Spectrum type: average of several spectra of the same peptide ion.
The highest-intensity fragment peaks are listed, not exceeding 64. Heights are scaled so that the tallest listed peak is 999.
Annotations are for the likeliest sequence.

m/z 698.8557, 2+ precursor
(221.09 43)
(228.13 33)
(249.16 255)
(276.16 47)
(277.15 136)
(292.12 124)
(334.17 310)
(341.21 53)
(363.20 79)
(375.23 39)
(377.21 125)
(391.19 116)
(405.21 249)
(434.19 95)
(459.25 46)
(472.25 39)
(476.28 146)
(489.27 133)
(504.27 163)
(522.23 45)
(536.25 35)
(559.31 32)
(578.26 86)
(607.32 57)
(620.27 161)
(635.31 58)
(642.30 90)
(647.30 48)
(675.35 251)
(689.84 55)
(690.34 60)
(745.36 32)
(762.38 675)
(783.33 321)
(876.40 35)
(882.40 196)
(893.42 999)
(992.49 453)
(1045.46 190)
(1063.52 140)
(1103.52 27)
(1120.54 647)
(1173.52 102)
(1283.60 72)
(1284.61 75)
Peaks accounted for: 276.16 y2 +TR, 375.23 y3 +V, 489.27 y4 +N, 675.35 y5 +W, 762.38 y6 +S, 893.42 y7 +M, 992.49 y8 +V, 1063.52 y9 +A, 1120.54 y10 +G, 1283.60 y11 +Y, 642.30 y11^2, 277.15 b2 +LY, 334.17 b3 +G, 405.21 b4 +A, 504.27 b5 +V, 635.31 b6 +M, 472.25 y4-NH3, 745.36 y6-NH3, 876.40 y7-NH3, 1103.52 b10-H2O, 249.16 a2, 377.21 a4, 476.28 a5, 607.32 a6, 689.84 p-H2O^2, 690.34 p-NH3^2, 221.09 int. YG, 228.13 int. GAV, 292.12 int. YGA, 391.19 int. YGAV, 1284.61 y11 13C
Best candidate: LYGAVMSWNVTR (confidence 0.99)
Mods: none
Chemical formula: C63H97N17O17S
Monoisotopic mass: 1395.6969 Da
Order taken from the database: T11-R12

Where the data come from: organism=Zea mays. Precursors were fragmented using CID.